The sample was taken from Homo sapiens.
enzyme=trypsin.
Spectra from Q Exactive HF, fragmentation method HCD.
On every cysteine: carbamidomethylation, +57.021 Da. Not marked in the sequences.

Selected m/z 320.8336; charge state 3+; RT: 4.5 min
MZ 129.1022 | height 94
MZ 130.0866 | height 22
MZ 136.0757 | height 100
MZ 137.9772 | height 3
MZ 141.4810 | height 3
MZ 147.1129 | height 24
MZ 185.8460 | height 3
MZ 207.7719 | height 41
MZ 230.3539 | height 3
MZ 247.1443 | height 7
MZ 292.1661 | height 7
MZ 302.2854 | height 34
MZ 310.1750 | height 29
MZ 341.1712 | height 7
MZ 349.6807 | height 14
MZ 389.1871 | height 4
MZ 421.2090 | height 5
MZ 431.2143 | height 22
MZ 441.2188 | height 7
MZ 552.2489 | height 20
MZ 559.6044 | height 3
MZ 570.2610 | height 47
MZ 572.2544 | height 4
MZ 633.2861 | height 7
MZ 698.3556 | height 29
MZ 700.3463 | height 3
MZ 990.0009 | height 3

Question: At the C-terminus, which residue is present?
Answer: K, lysine.

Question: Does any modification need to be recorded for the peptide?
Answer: No, none to report.

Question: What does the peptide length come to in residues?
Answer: 7 residues.

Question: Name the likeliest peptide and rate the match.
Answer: VYKEMYK - 99%

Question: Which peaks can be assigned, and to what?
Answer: y_1-H2O 129.1022 | y_1-NH3 130.0866 | Imm-Y 136.0757 | y_1 147.1129 | y_2-H2O 292.1661 | y_2 310.1750 | y_5-NH3++ 341.1712 | y_5++ 349.6807 | int. KEM 389.1871 | int. YKE 421.2090 | y_6++ 431.2143 | y_3 441.2188 | y_4-H2O 552.2489 | y_4 570.2610 | y_5 698.3556